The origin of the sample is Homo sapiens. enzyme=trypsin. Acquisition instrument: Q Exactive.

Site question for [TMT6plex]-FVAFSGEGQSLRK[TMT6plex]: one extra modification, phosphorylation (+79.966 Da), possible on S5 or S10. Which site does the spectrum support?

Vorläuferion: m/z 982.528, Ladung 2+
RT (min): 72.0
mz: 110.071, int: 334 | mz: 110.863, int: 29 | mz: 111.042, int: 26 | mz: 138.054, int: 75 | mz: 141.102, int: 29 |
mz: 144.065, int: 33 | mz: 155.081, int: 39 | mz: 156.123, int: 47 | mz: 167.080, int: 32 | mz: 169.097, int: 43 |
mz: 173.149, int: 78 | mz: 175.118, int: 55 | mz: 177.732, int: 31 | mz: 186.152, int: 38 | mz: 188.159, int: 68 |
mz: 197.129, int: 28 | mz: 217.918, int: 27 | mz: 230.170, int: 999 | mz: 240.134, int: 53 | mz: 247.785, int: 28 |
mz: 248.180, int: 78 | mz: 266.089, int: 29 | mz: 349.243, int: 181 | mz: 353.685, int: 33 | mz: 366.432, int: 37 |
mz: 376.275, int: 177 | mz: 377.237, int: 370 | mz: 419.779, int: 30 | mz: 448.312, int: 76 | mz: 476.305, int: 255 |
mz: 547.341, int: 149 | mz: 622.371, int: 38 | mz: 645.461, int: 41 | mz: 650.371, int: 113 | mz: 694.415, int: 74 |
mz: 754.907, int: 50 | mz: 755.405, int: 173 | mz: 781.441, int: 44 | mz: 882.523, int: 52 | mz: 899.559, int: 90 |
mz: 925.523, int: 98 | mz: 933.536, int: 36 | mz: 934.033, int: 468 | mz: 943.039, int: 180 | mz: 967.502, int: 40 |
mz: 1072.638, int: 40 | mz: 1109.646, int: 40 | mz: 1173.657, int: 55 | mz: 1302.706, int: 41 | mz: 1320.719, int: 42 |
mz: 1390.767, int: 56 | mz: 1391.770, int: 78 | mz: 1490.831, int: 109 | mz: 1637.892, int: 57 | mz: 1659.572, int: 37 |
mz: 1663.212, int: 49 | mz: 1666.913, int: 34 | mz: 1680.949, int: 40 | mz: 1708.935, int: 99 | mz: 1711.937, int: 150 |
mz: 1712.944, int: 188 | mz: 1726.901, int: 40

The site is S10, and the peptide is written [TMT6plex]-FVAFSGEGQS[Phospho]LRK[TMT6plex]. The site that agrees with b5 at 781.441 and b7 at 967.502 is S10 and not S5.

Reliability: 0.99
Matched peaks: 230.17 is cleaved tag | 349.24 is a1 | 376.28 is y1 | 377.24 is b1 | 448.31 is a2 | 476.31 is b2 | 547.34 is b3 | 645.46 is y3 | 694.42 is b4 | 781.44 is b5 | 899.56 is y6-H3PO4 | 933.54 is precursor-H3PO4++ | 967.50 is b7 | 1390.77 is y11-H3PO4 | 1391.77 is y11-H3PO4 M+1